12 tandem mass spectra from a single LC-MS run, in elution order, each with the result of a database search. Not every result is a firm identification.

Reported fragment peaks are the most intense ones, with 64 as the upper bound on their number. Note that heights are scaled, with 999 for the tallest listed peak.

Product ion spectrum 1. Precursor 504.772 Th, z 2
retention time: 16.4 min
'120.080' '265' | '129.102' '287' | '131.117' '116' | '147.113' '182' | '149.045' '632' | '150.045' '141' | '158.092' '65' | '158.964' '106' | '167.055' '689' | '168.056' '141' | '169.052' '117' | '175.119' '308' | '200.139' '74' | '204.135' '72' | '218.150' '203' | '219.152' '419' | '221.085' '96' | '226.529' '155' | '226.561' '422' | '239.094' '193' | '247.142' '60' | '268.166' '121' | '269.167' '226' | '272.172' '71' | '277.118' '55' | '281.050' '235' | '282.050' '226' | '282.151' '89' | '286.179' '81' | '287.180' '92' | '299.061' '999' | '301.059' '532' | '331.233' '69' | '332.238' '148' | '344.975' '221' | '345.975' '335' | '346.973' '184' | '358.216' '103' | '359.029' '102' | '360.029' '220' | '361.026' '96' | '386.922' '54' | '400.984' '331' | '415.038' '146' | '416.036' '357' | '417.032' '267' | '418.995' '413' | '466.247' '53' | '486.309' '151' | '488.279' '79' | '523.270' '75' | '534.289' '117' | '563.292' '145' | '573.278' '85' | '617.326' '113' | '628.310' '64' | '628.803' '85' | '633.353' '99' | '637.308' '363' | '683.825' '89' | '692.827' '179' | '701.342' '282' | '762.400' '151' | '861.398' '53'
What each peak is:
ion	m/z
y1 +K	147.11
y2 +G	204.14
y5 +SKD	534.29
y6 +V	633.35
y7 +E	762.40
b2 +VF	247.14
y1-H2O	129.10
a2	219.15
imm F	120.08
Proposed peptide: VFEVSKDGK [good, 90%]
Mods: none | Chemical formula: C45H73N11O15 | Theoretical neutral mass: 1007.5288 Da | Observed mass: 1007.529 Da | Stretches of unproven order: V1-F2, S5-D7

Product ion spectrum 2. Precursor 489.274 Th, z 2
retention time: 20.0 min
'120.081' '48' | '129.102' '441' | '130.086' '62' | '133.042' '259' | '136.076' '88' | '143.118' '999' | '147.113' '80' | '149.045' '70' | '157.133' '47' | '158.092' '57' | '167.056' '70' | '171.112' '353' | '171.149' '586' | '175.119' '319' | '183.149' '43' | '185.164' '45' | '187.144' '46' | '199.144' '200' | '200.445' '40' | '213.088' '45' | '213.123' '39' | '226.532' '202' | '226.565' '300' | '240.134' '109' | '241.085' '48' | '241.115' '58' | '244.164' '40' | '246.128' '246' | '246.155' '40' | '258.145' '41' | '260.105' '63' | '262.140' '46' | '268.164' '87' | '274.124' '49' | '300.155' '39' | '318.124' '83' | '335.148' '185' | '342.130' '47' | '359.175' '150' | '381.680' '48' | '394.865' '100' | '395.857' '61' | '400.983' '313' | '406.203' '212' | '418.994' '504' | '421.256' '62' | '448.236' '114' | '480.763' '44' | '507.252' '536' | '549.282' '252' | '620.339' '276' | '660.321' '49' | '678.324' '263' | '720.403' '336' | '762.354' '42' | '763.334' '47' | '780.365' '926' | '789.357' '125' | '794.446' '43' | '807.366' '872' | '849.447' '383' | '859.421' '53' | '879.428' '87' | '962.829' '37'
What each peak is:
ion	m/z
y1 +R	175.12
y3 +FV	421.26
y6 +VAE	720.40
y7 +E	849.45
b2 +KE	258.15
y1-NH3	158.09
b2-H2O	240.13
b2-NH3	241.12
prec-NH3++	480.76
imm F	120.08
Proposed peptide: KEVAEFVR [good, 90%]
Mods: none | Chemical formula: C44H72N12O13 | Theoretical neutral mass: 976.5342 Da | Source protein: Pyruvate decarboxylase (FOMPIDRAFT_1025354, S8DTF3) | Residues: 249-256 | Observed mass: 976.533 Da | Stretches of unproven order: V3-E5, F6-V7
Probably co-isolated: AVEETLC[+57.0215]R, 2+, precursor 489.24. Ions: b2 171.11, b3 300.16, y2 335.15, y3 448.24, y4 549.28, y5 678.32, y6 807.37

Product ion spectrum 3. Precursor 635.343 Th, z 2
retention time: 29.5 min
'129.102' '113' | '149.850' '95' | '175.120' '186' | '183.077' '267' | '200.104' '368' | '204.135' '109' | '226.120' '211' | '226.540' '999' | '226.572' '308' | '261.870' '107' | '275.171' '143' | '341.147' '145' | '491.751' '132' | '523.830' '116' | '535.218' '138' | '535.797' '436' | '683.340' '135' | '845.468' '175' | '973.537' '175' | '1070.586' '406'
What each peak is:
ion	m/z
y2 +GK	204.14
y3 +A	275.17
y8	845.47
y9 +Q	973.54
y10 +P	1070.59
y10++	535.80
b2 +AQ	200.10
y1-H2O	129.10
b2-NH3	183.08
internal QP	226.12
internal PQD	341.15
internal PQDTQI	683.34
Proposed peptide: AQPQDTQILAGK [good, 90%]
Mods: none | Chemical formula: C54H92N16O19 | Theoretical neutral mass: 1268.6725 Da | Source protein: PSP1 C-terminal domain-containing protein (FOMPIDRAFT_1124226, S8FDN2) | Residues: 594-605 | Observed mass: 1268.671 Da | Stretches of unproven order: A1-Q2, D5-L9, G11-K12

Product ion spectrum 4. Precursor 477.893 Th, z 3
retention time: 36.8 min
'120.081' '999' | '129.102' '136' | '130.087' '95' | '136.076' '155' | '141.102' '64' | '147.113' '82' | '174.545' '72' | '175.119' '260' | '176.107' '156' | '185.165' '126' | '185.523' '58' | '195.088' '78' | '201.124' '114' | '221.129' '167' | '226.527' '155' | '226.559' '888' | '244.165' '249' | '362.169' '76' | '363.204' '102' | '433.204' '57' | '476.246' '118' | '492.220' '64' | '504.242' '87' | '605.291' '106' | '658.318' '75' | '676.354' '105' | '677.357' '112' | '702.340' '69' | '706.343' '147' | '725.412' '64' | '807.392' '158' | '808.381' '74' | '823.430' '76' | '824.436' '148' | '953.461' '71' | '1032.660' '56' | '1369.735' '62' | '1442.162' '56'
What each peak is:
ion	m/z
y1 +R	175.12
y3 +EE	433.20
y4 +A	504.24
y5 +T	605.29
y6 +P	702.34
imm F	120.08
Proposed peptide: TWHFGTPTAEER [good, 90%]
Mods: none | Chemical formula: C64H90N18O20 | Theoretical neutral mass: 1430.6579 Da | Observed mass: 1430.657 Da | Stretches of unproven order: T1-T6

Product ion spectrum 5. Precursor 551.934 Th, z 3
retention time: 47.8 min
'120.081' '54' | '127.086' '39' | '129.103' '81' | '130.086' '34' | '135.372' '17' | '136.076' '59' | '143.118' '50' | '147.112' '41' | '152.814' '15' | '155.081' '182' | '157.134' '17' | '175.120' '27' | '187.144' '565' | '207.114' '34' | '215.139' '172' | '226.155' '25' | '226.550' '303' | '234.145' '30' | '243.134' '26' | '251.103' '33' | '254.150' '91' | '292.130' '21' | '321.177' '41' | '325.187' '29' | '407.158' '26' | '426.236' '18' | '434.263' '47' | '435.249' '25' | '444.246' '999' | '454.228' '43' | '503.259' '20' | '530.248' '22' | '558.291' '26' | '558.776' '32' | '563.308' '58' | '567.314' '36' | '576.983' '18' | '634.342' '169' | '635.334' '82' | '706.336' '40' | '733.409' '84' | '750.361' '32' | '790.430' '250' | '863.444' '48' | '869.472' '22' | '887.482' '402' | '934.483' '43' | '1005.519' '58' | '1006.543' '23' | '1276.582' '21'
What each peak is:
ion	m/z
y1 +R	175.12
y5	635.33
y6 +D	750.36
y7 +L	863.44
y8 +A	934.48
y9 +A	1005.52
y9++	503.26
y12++ +DYQ	706.34
b2 +LE	243.13
y10-H2O++	558.29
y10-NH3++	558.78
a2	215.14
imm Y	136.08
Proposed peptide: LEDYQAALDKMNSR [good, 90%]
Mods: none | Chemical formula: C69H112N20O25S | Theoretical neutral mass: 1652.7828 Da | Observed mass: 1652.780 Da | Stretches of unproven order: L1-E2, D3-Q5, K10-S13
Probably co-isolated: TLPGVAELSSK, 2+, precursor 551.31. Ions: y1 147.11, y2 234.15, y3 321.18, y4 434.26, y5 563.31, y6 634.34, y7 733.41, y8 790.43, y9 887.48

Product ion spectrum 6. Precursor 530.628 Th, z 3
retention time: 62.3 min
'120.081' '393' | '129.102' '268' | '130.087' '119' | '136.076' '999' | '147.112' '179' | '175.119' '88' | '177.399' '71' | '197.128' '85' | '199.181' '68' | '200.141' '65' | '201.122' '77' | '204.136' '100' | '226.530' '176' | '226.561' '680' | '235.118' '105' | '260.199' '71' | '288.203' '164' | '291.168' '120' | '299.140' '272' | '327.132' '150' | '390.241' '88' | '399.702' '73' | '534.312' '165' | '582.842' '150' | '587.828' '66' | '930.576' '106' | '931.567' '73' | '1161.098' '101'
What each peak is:
ion	m/z
y1 +K	147.11
y2 +G	204.14
y3 +S	291.17
y4 +V	390.24
y9	930.58
y10++ +H	534.31
y11++ +P	582.84
b2 +YY	327.13
y1-H2O	129.10
y1-NH3	130.09
a2	299.14
internal VP	197.13
internal PH	235.12
imm Y	136.08
Proposed peptide: YYVPHNLSLIVSGK [firm, 99%]
Mods: none | Chemical formula: C75H116N18O20 | Theoretical neutral mass: 1588.8613 Da | Observed mass: 1588.862 Da | Stretches of unproven order: N6-I10

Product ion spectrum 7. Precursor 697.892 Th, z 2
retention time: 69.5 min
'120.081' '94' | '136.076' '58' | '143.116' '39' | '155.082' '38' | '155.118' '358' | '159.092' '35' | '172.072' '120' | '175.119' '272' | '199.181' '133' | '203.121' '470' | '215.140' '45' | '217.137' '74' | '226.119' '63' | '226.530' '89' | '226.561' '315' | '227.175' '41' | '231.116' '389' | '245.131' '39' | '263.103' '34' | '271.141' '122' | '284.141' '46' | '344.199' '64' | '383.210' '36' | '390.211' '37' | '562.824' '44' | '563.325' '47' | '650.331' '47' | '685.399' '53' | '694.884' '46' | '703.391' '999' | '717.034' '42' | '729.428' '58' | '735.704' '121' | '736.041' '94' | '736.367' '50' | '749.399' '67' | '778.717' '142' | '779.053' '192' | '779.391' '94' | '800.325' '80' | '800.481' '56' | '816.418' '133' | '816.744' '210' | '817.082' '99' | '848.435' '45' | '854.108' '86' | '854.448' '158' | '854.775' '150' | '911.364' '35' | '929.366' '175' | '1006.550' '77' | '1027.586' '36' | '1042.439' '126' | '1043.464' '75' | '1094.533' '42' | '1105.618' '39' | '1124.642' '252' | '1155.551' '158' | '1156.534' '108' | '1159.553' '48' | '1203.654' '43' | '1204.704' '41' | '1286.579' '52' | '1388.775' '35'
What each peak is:
ion	m/z
y1 +R	175.12
y7	729.43
y11	1027.59
y12 +P	1124.64
y12++	562.82
b2 +NG	172.07
b3 +V	271.14
b14-NH3	1203.65
y12++ iso1	563.33
Proposed peptide: NGVPGAVAGLVIGDR [good, 90%]
Mods: none | Chemical formula: C60H103N19O19 | Theoretical neutral mass: 1393.7678 Da | Source protein: aldehyde dehydrogenase (NAD(+)) (FOMPIDRAFT_1037244, S8E0X2) | Residues: 230-244 | Observed mass: 1393.769 Da | Stretches of unproven order: N1-G2, G5-A8, G9-D14

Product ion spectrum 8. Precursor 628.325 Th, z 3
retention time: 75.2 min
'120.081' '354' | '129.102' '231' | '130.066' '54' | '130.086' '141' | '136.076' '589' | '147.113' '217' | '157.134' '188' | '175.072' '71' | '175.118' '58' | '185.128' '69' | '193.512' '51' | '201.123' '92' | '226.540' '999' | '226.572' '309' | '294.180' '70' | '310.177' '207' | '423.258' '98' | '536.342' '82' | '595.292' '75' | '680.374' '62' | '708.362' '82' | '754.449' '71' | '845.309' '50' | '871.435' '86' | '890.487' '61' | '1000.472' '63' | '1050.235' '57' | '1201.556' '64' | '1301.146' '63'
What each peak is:
ion	m/z
y1 +K	147.11
y2 +Y	310.18
y3 +I	423.26
y4 +L	536.34
y6 +AF	754.45
b2 +IA	185.13
b6	595.29
b7 +L	708.36
b8 +Y	871.44
b9 +E	1000.47
y1-H2O	129.10
y1-NH3	130.09
a2	157.13
a7	680.37
imm F	120.08
imm Y	136.08
Proposed peptide: IATDHGLYEEAFLIYK [firm, 99%]
Mods: none | Chemical formula: C89H131N19O26 | Theoretical neutral mass: 1881.9513 Da | Observed mass: 1881.953 Da | Stretches of unproven order: I1-A2, T3-G6, A11-F12

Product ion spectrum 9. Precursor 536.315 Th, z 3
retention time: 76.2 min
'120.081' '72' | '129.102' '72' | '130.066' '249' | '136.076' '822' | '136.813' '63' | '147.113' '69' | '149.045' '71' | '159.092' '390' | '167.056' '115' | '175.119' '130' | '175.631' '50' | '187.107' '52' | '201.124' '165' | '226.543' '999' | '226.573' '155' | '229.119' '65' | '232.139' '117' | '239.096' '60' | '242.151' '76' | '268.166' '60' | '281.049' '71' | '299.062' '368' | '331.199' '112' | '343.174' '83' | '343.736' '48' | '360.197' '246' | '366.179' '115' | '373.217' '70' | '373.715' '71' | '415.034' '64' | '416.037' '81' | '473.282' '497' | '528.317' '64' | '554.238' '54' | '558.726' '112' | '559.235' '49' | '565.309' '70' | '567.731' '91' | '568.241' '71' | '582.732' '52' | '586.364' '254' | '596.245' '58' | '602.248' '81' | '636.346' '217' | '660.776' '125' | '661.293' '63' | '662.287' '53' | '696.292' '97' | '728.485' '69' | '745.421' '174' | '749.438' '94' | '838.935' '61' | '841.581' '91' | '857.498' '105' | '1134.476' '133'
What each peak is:
ion	m/z
y1 +K	147.11
y3 +PS	331.20
y7	745.42
y7++	373.22
b5	565.31
b6 +A	636.35
b7 +I	749.44
y1-H2O	129.10
imm F	120.08
Proposed peptide: HITVNAILPGIFPSK [good, 90%]
Mods: none | Chemical formula: C76H123N19O19 | Theoretical neutral mass: 1605.9243 Da | Source protein: NAD-binding protein (FOMPIDRAFT_76463, S8FUQ4) | Residues: 203-217 | Observed mass: 1605.923 Da | Stretches of unproven order: H1-N5, P9-F12, P13-S14

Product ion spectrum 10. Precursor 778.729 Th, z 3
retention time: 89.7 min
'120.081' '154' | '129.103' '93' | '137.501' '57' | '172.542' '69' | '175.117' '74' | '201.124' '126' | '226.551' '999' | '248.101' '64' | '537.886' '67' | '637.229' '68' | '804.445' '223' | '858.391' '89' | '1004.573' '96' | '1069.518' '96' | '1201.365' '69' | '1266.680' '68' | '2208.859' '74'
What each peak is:
ion	m/z
y8	804.45
y10 +TV	1004.57
y12 +FD	1266.68
b7	858.39
y1-H2O	129.10
a2	201.12
imm F	120.08
Proposed peptide: DLQEDKEPLFDTVDTVSAALK [tentative, 60%]; else something unlisted [tentative, 40%]
Observed mass: 2333.165 Da

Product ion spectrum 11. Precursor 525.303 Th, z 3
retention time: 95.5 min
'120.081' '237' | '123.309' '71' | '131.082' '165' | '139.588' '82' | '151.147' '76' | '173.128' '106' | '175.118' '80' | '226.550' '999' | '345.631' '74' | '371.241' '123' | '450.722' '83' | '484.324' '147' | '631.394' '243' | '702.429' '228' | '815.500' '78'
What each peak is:
ion	m/z
y1 +R	175.12
y3 +VP	371.24
y4 +I	484.32
y5 +F	631.39
y6 +A	702.43
y7 +I	815.50
a2	173.13
imm F	120.08
Proposed peptide: LSASSIEAIAFIVPR [good, 90%]
Mods: none | Chemical formula: C72H120N18O21 | Theoretical neutral mass: 1572.8875 Da | Observed mass: 1572.887 Da | Stretches of unproven order: L1-A8, V13-P14

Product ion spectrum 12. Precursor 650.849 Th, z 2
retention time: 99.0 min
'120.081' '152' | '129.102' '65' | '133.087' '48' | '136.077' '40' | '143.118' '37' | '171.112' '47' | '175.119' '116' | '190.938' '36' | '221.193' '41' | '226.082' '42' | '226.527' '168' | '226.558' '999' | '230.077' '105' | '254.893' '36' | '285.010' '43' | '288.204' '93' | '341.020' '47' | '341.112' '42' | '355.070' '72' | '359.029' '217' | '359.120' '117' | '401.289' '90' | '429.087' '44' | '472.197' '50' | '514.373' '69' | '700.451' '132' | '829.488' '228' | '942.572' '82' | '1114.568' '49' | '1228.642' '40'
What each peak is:
ion	m/z
y1 +R	175.12
y2 +I	288.20
y3 +L	401.29
y4 +L	514.37
y5 +W	700.45
y6 +E	829.49
y7 +L	942.57
b3 +[+42.0106]-SND	359.12
b4 +L	472.20
b2-H2O	226.08
b3-H2O	341.11
Proposed peptide: [+42.0106]-SNDLEWLLIR [good, 95%]; else [+42.0106]-SNDLEWLLLR [speculative, 5%]
Mods: acetylation on the N-terminus | Chemical formula: C59H93N15O18 | Theoretical neutral mass: 1299.6823 Da | Observed mass: 1299.683 Da | Stretches of unproven order: S1-D3

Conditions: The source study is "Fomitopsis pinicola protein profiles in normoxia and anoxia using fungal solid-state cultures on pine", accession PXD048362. The sample analysed here came from Fomitopsis pinicola. Shotgun proteomics compared the brown-rot fungus Fomitopsis pinicola grown in solid-state culture on pine wood under normoxia (air) and anoxia (nitrogen). The aim was to characterise the molecular changes, including wood-degrading enzymes, induced by each atmosphere. Enzyme: trypsin. Spectra from Orbitrap Exploris 480.